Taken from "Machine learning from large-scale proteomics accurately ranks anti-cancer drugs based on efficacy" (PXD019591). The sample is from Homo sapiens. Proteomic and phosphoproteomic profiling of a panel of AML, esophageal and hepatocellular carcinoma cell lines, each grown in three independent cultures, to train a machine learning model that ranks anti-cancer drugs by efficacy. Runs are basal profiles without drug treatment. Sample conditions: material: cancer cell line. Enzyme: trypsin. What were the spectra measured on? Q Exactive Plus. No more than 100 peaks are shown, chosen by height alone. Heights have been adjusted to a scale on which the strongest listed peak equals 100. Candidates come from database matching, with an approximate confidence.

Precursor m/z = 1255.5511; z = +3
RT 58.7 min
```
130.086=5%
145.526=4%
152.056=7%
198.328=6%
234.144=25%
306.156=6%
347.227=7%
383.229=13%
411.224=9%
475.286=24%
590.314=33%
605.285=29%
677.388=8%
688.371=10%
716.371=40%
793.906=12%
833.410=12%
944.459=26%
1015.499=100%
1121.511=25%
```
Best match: QSLVPAHPMAPPS[+79.9663]PSTTSSNNNSSSSSNSGWDQLSK
Estimated probability: 0.20
Lower-ranked matches: QSLVPAHPMAPPSPSTTSSNNNSS[+79.9663]SSSNSGWDQLSK - 0.05; QSLVPAHPMAPPSPSTTSSNNNS[+79.9663]SSSSNSGWDQLSK - 0.05
Same sequence; the site is what is uncertain.
Observed mass: 3763.631 Da
Interpreted peaks for the first candidate: 130.086 y1-NH3; 234.144 y2; 306.156 int. PAH; 347.227 y3; 411.224 b4-NH3; 475.286 y4; 590.314 y5; 605.285 int. PAHPMA; 716.371 b7-NH3; 833.410 y7; 944.459 b9-NH3; 1015.499 b10-NH3; 1121.511 y10